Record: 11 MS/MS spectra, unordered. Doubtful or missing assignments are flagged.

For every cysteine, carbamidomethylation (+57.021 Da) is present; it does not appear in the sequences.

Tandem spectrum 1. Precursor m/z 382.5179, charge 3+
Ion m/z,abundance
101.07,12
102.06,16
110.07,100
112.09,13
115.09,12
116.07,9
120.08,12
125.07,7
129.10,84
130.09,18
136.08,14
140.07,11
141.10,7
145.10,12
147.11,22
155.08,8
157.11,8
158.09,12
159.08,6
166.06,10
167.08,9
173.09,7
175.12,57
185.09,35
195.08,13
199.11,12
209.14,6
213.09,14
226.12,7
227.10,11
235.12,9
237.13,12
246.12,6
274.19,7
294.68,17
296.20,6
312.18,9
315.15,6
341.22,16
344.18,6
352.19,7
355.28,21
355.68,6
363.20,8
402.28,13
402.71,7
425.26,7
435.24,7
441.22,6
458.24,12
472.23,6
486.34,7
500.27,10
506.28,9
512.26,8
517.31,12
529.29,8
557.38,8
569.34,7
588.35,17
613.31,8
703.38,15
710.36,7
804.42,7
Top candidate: DPETDADRVK (prob. 0.99)
Formula: C46H76N14O20 | Mass error: -3.6 ppm | Cleavages seen: 8 of 9
Ion assignments: y1 (147.11) | y3 (402.28) | y4 (517.31) | y5 (588.35) | y5(2+) (294.68) | y6 (703.38) | y6(2+) (352.19) | y7 (804.42) | y7(2+) (402.71) | y9(3+) (344.18) | b2 (213.09) | y1-18 (129.10) | y1-17 (130.09) | b2-18 (195.08) | a2 (185.09) | immonium E (102.06) | immonium R-17 (112.09)

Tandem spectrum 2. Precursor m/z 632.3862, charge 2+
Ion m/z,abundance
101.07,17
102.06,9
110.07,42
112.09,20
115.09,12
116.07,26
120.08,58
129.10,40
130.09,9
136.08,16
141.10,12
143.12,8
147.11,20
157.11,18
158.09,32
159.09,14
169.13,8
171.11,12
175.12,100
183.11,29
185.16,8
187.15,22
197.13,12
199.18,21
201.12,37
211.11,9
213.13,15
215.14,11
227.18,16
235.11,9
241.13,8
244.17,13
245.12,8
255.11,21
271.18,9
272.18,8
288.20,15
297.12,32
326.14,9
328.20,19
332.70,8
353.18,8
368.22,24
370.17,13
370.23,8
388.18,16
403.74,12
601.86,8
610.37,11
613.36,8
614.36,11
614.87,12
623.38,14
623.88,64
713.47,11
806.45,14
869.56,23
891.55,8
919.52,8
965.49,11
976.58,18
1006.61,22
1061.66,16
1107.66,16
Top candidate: RTHGVLAALGLR (prob. 0.99)
Formula: C55H98N20O14 | Mass error: +0.6 ppm | Cleavages seen: 9 of 11
Ion assignments: y1 (175.12) | y2 (288.20) | y7 (713.47) | y9 (869.56) | y10 (1006.61) | y11 (1107.66) | b6(2+) (332.70) | b7(2+) (368.22) | b8(2+) (403.74) | b10 (976.58) | y1-18 (157.11) | y1-17 (158.09) | y2-17 (271.18) | y3-17 (328.20) | b2-17 (241.13) | prec-18(2+) (623.38) | prec-17(2+) (623.88) | immonium H (110.07) | immonium R-17 (112.09)

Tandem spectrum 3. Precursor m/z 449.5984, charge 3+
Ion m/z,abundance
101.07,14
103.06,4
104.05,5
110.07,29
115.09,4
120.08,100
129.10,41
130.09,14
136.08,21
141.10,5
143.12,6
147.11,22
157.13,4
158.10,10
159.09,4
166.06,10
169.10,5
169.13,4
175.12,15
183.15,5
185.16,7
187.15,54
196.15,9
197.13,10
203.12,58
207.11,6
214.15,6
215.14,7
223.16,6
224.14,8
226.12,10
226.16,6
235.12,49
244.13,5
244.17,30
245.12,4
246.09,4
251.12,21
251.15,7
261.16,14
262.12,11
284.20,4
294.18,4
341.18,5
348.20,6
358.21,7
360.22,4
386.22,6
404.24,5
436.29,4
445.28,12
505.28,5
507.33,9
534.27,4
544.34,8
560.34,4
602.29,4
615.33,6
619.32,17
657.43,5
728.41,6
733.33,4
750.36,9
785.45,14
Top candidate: TLPHLPQTVNVK (prob. 0.85)
Formula: C61H103N17O17 | Mass error: +1.2 ppm | Cleavages seen: 5 of 11
Ion assignments: y1 (147.11) | y3 (360.22) | y5 (560.34) | y7 (785.45) | b2 (215.14) | y1-18 (129.10) | y1-17 (130.09) | b2-18 (197.13) | b3-18 (294.18) | a2 (187.15) | a3 (284.20) | int LPH (348.20) | immonium Q (101.07) | immonium H (110.07)

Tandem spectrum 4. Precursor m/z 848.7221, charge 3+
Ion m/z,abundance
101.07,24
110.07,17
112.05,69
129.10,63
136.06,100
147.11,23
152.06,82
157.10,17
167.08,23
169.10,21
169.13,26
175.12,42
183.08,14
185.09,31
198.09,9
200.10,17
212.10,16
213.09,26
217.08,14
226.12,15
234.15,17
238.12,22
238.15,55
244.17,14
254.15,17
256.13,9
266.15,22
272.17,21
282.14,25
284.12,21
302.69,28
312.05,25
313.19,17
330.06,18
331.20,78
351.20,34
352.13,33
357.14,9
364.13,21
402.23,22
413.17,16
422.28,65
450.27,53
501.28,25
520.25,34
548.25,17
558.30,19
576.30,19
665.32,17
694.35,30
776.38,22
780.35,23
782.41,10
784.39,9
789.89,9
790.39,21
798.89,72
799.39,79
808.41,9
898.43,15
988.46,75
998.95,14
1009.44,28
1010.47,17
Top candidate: AIS(ph)PVPPSPSAQDTQPDAESSAPSK (prob. 0.90)
Formula: C104H167N28O44P | Mass error: +0.6 ppm | Cleavages seen: 9 of 24
Ion assignments: y1 (147.11) | y2 (234.15) | y3 (331.20) | y4 (402.23) | y6 (576.30) | y8 (776.38) | y10 (988.46) | b3 (352.13) | b5 (548.25) | y1-18 (129.10) | y3-18 (313.19) | y3-18(2+) (157.10) | b3-98 (254.15) | b4-98 (351.20) | b5-98 (450.27) | a5 (520.25) | int PSA-18 (238.12) | int PSA (256.13) | int PPS (282.14) | int PDA (284.12) | int S(ph)PV (364.13) | int PDAE (413.17) | immonium Q (101.07)

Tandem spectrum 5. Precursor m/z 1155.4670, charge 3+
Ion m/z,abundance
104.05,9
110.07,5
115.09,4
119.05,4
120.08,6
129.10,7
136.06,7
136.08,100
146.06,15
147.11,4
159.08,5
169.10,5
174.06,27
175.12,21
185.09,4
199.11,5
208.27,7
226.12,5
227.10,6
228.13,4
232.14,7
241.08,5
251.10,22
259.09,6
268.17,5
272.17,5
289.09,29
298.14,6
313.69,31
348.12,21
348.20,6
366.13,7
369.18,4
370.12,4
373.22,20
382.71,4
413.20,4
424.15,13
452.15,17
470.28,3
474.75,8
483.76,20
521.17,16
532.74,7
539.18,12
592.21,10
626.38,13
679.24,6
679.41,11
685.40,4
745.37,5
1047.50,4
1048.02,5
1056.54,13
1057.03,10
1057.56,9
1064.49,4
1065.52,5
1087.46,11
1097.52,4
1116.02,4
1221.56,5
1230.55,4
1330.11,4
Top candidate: (ac)-MDYSASINDTEHAAGSSPWGNS(ph)PSSS(ph)PRPTR (prob. 0.55); else (ac)-MDYSASINDTEHAAGSS(ph)PWGNSPSSS(ph)PRPTR (prob. 0.10); else (ac)-MDYSAS(ph)INDTEHAAGSSPWGNSPSSS(ph)PRPTR (prob. 0.05)
Ion assignments under the best match: y1 (175.12) | y3 (373.22) | y5 (626.38) | y5(2+) (313.69) | y9 (1064.49) | y9(2+) (532.74) | b1 (174.06) | b2 (289.09) | b3 (452.15) | b4 (539.18) | y6-98(2+) (348.20) | y9-98(2+) (483.76) | b4-18 (521.17) | b5-18 (592.21) | b6-18 (679.24) | a1 (146.06) | a3 (424.15) | int SA (159.08) | int SP (185.09) | int PT (199.11) | int IN (228.13) | int YS (251.10) | int DYS-18 (348.12) | int DYS (366.13) | immonium M (104.05) | immonium H (110.07) | immonium Y (136.08)

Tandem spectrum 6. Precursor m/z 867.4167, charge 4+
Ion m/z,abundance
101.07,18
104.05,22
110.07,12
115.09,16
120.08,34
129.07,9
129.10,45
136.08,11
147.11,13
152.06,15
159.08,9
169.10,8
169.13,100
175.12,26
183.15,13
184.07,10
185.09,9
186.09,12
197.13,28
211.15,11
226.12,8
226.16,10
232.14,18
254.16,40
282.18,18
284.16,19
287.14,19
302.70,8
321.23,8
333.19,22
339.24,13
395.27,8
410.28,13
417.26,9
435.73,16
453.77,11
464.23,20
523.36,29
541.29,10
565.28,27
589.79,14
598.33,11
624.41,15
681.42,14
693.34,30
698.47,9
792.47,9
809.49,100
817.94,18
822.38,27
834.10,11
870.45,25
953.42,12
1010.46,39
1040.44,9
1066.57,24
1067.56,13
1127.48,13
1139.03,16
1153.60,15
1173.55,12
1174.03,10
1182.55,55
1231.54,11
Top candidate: KPIAITGQPVSGSLPRPPTSS(ph)GMSSMEQTMTGR (prob. 0.35); else KPIAITGQPVSGSLPRPPTS(ph)SGMSSMEQTMTGR (prob. 0.35); else KPIAITGQPVSGSLPRPPT(ph)SSGMSSMEQTMTGR (prob. 0.15); else KPIAITGQPVSGS(ph)LPRPPTSSGMSSMEQTMTGR (prob. 0.05)
Ion assignments under the best match: y1 (175.12) | y2 (232.14) | y3 (333.19) | y4 (464.23) | y5 (565.28) | y6 (693.34) | y7 (822.38) | y8 (953.42) | y9 (1040.44) | y10 (1127.48) | y23(2+) (1231.54) | b2 (226.16) | b3 (339.24) | b4 (410.28) | b5 (523.36) | b6 (624.41) | b7 (681.42) | b8 (809.49) | b9(2+) (453.77) | y19-98(2+) (1010.46) | y22-98(2+) (1139.03) | y23-98(2+) (1182.55) | b3-18 (321.23) | b4-17(2+) (197.13) | b8-17 (792.47) | b21-18(2+) (1067.56) | int TG (159.08) | int PI-28 (183.15) | int GQ (186.09) | int PI (211.15) | int QP (226.12) | int PR (254.16) | int PIA (282.18) | int PVS (284.16) | int TGQ (287.14) | int PIAI (395.27) | immonium Q (101.07) | immonium M (104.05)

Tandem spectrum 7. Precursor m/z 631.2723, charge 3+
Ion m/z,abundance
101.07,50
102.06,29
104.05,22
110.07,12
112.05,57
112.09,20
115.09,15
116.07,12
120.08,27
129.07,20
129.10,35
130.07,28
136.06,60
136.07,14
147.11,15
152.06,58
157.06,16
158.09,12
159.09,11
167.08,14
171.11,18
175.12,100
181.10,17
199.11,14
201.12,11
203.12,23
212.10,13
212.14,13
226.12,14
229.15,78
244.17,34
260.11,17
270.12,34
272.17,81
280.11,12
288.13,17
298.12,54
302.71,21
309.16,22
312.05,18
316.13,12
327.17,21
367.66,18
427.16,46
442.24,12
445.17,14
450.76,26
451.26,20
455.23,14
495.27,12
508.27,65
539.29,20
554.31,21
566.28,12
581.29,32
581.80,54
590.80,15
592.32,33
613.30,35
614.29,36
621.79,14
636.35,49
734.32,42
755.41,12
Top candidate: EWEMQPTQQPPTS(ph)PR (prob. 0.80); else EWEMQPTQQPPT(ph)SPR (prob. 0.20)
Ion assignments under the best match: y1 (175.12) | y2 (272.17) | y6 (734.32) | y6(2+) (367.66) | b2 (316.13) | b3 (445.17) | y1-17 (158.09) | y4-98 (442.24) | y5-98 (539.29) | y6-98 (636.35) | b2-18 (298.12) | b3-18 (427.16) | a1 (102.06) | a2 (288.13) | int QPT-18 (309.16) | int QPT (327.17) | int QPTQ (455.23) | immonium Q (101.07) | immonium M (104.05) | immonium R-17 (112.09) | immonium W (159.09)

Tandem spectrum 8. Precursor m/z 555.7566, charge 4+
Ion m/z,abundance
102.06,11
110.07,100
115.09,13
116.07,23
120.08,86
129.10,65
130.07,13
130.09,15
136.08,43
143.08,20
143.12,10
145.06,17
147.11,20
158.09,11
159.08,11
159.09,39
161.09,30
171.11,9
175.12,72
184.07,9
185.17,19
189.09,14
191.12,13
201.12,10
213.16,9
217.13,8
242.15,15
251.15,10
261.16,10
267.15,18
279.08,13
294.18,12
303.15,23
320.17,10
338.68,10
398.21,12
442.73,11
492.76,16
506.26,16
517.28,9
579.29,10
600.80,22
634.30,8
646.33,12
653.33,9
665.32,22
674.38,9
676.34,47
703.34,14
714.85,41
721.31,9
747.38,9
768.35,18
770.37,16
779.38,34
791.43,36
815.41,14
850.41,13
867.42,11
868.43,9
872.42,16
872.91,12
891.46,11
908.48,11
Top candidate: TSGSGSWEVETDRWSAHTAR (prob. 0.90)
Formula: C93H138N30O34 | Mass error: -0.8 ppm | Cleavages seen: 8 of 19
Ion assignments: y1 (175.12) | y8(2+) (492.76) | y10(2+) (600.80) | y11(2+) (665.32) | y12(2+) (714.85) | y13(2+) (779.38) | y14(2+) (872.42) | b2 (189.09) | y1-17 (158.09) | y13-18(2+) (770.37) | a2 (161.09) | immonium E (102.06) | immonium H (110.07) | immonium W (159.09)

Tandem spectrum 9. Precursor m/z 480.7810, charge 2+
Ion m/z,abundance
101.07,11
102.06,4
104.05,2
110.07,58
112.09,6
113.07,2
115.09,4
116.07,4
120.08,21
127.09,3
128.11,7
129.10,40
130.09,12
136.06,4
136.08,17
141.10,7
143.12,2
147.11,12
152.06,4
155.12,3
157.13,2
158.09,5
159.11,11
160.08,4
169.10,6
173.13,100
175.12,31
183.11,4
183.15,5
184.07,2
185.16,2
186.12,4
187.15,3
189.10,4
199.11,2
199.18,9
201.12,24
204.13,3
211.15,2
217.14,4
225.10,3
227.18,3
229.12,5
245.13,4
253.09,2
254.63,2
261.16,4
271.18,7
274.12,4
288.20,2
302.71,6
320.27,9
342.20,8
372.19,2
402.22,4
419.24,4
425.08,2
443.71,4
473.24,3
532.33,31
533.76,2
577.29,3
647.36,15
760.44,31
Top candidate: TVLDLMLR (prob. 0.99)
Formula: C42H77N11O12S | Mass error: +0.1 ppm | Cleavages seen: 6 of 7
Ion assignments: y1 (175.12) | y2 (288.20) | y3 (419.24) | y4 (532.33) | y5 (647.36) | y6 (760.44) | b2 (201.12) | y1-17 (158.09) | y2-17 (271.18) | y3-17 (402.22) | b2-18 (183.11) | a2 (173.13) | int LM-28 (217.14) | int LD (229.12) | int LM (245.13) | int LDL (342.20) | int LDLM (473.24) | immonium M (104.05) | immonium R-17 (112.09)

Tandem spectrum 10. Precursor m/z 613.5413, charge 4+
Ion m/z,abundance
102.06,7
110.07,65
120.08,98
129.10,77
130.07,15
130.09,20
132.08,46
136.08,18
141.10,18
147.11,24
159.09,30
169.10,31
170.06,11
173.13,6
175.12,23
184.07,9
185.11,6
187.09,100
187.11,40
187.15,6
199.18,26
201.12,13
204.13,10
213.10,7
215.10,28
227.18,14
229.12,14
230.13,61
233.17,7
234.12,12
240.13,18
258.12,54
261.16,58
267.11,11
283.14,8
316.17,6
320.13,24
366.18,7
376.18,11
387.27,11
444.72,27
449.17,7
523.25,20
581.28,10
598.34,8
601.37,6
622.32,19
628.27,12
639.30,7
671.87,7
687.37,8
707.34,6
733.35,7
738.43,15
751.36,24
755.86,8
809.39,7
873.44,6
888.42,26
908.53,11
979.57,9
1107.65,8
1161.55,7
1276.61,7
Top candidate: AWFGDEKLDLDSSVHEVFDGGK (prob. 0.99)
Formula: C110H159N27O37 | Mass error: -1.2 ppm | Cleavages seen: 12 of 21
Ion assignments: y1 (147.11) | y2 (204.13) | y3 (261.16) | y4 (376.18) | y5 (523.25) | y6 (622.32) | y7 (751.36) | y8 (888.42) | y8(2+) (444.72) | y11 (1161.55) | y11(2+) (581.28) | y15(2+) (809.39) | y16(2+) (873.44) | b2 (258.12) | y1-18 (129.10) | y1-17 (130.09) | y2-17 (187.11) | y7-18 (733.35) | a2 (230.13) | int LD-28 (201.12) | int LD (229.12) | int HE (267.11) | int FGD (320.13) | int VHE (366.18) | int FGDE (449.17) | immonium E (102.06) | immonium H (110.07) | immonium F (120.08) | immonium W (159.09)

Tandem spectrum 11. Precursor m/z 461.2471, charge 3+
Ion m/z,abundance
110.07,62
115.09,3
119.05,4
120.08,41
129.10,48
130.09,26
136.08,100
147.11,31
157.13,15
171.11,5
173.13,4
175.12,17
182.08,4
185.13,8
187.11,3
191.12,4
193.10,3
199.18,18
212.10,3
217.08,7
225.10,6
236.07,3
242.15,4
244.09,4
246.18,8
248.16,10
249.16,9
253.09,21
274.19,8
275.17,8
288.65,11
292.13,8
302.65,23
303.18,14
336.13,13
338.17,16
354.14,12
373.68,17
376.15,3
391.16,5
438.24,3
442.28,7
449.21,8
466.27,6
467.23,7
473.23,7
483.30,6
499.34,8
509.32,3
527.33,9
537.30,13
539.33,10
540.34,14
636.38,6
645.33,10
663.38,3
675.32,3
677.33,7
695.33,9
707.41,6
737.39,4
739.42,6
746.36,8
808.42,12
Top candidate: DHTIHAAVAGYVK (prob. 0.99)
Formula: C62H96N18O18 | Mass error: +3.2 ppm | Cleavages seen: 10 of 12
Ion assignments: y1 (147.11) | y2 (246.18) | y4 (466.27) | y5 (537.30) | y6 (636.38) | y7 (707.41) | b2 (253.09) | b3 (354.14) | b4 (467.23) | b5(2+) (302.65) | b6 (675.32) | b6(2+) (338.17) | b7 (746.36) | b7(2+) (373.68) | y1-18 (129.10) | y1-17 (130.09) | b3-18 (336.13) | b4-18 (449.21) | a2 (225.10) | int AV (171.11) | int AAV (242.15) | int AGY (292.13) | immonium H (110.07) | immonium Y (136.08)

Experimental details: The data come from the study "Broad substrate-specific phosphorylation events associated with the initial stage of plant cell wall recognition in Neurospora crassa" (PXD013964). The sample derives from Neurospora crassa. Protease: trypsin. The instrument in this experiment was Q Exactive.